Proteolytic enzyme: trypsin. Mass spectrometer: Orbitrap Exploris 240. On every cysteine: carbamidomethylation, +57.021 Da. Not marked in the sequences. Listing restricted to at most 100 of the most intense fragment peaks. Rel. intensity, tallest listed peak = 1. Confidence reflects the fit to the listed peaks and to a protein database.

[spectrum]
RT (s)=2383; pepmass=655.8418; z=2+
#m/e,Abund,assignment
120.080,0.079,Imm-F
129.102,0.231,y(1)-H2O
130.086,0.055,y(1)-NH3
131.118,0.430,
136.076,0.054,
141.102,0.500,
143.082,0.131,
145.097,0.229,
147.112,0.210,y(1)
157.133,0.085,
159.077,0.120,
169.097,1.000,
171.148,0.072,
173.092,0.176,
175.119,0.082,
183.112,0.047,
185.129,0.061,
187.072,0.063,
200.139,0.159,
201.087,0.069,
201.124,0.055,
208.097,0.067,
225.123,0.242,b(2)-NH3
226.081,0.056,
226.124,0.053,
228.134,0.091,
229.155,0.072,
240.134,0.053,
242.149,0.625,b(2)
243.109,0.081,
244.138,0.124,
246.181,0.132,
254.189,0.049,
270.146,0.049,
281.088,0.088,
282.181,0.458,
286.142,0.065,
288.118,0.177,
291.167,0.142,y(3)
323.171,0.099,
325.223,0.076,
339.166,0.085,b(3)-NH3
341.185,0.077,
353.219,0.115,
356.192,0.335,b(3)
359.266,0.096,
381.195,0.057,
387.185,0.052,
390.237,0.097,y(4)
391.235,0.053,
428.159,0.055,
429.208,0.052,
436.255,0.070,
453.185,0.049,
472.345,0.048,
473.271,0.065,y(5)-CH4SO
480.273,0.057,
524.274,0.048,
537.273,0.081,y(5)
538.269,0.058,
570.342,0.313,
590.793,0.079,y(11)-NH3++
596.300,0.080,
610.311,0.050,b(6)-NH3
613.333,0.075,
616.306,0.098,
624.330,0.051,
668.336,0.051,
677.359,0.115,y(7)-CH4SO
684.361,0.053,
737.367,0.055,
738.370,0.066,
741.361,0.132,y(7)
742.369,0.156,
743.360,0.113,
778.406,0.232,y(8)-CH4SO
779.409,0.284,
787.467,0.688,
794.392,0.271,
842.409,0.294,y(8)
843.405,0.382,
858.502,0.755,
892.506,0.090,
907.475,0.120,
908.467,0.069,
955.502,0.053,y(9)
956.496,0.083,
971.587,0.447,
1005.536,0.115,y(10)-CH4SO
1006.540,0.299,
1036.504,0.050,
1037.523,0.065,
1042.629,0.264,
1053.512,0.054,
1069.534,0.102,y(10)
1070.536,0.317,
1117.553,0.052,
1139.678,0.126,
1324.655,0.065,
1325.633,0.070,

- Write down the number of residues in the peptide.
  Number of residues: 12.

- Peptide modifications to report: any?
  Yes, it bears oxidation on M8.

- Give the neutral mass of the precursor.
  That works out to 1309.669 Da: (m/z − 1.00728) × 2.

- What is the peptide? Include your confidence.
  LQNITGFM[Oxidation]VGSK
Reliability: 0.99

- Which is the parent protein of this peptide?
  Propionyl CoA carboxylase beta subunit (lpg1827, Q5ZUH1, Legionella pneumophila), residues 373 to 384.

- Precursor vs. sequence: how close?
  The error is -0.7 ppm relative to the theoretical m/z of 655.8423.

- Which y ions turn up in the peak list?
  y1, y3, y4, y5, y7, y8, y9 and y10.

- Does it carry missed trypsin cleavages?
  No missed cleavages.